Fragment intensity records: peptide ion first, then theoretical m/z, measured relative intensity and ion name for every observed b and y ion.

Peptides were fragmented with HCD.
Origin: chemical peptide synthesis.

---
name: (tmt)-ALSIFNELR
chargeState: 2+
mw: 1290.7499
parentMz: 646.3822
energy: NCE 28
mz: [175.119, 288.203, 301.207, 414.291, 501.323, 614.407, 678.357, 761.476, 791.441, 875.519, 878.473, 991.557, 1004.561, 1117.646]
ab: [34, 100, 24, 20, 12, 22, 7, 16, 7, 10, 16, 21, 79, 18]
ann: ["y1", "y2", "b1", "b2", "b3", "b4", "y5", "b5", "y6", "b6", "y7", "y8", "b7", "b8"]

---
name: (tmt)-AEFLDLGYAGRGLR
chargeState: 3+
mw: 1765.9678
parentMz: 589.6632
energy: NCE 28
mz: [175.119, 301.207, 345.224, 396.727, 425.238, 430.250, 481.780, 539.294, 577.318, 629.384, 669.370, 690.402, 711.883, 733.891, 796.935, 805.429, 975.535]
ab: [10, 2, 2, 1, 2, 5, 100, 1, 6, 1, 2, 2, 1, 1, 4, 43, 3]
ann: ["y1", "b1", "y3", "y7²⁺", "y8²⁺", "b2", "y9²⁺", "y10²⁺", "b3", "y6", "y12²⁺", "b4", "b11²⁺", "y13²⁺", "b13²⁺", "b5", "b7"]

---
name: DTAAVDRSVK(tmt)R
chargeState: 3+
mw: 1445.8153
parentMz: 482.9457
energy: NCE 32
mz: [175.119, 217.082, 288.119, 316.226, 359.156, 359.742, 437.793, 495.306, 544.841, 580.359, 615.878, 636.859, 666.401]
ab: [52, 24, 15, 6, 15, 15, 48, 12, 24, 64, 100, 64, 6]
ann: ["y1", "b2", "b3", "y3²⁺", "b4", "y4²⁺", "y5²⁺", "y6²⁺", "y7²⁺", "y8²⁺", "y9²⁺", "b10²⁺", "y10²⁺"]

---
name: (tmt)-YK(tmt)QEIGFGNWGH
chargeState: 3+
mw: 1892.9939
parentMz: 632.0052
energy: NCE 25
mz: [156.077, 213.098, 375.749, 393.234, 399.178, 439.779, 504.300, 513.220, 560.842, 570.242, 589.353, 662.887, 691.398, 748.419, 774.332, 841.459, 869.969, 887.416, 1007.593]
ab: [100, 44, 2, 2, 10, 3, 14, 1, 14, 3, 9, 11, 11, 54, 4, 25, 83, 2, 1]
ann: ["y1", "y2", "b2²⁺", "b1", "y3", "b3²⁺", "b4²⁺", "y4", "b5²⁺", "y5", "b6²⁺", "b7²⁺", "b8²⁺", "b9²⁺", "y7", "b10²⁺", "b11²⁺", "y8", "b4"]

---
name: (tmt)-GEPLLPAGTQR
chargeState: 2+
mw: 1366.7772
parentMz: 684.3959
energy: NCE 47
mz: [175.119, 287.192, 303.178, 404.225, 416.234, 461.247, 513.287, 532.284, 626.371, 629.337, 739.455, 742.421, 836.508, 855.505, 907.545, 952.557]
ab: [54, 54, 11, 5, 100, 10, 53, 6, 89, 37, 27, 8, 2, 3, 2, 31]
ann: ["y1", "b1", "y2", "y3", "b2", "y4", "b3", "y5", "b4", "y6", "b5", "y7", "b6", "y8", "b7", "y9"]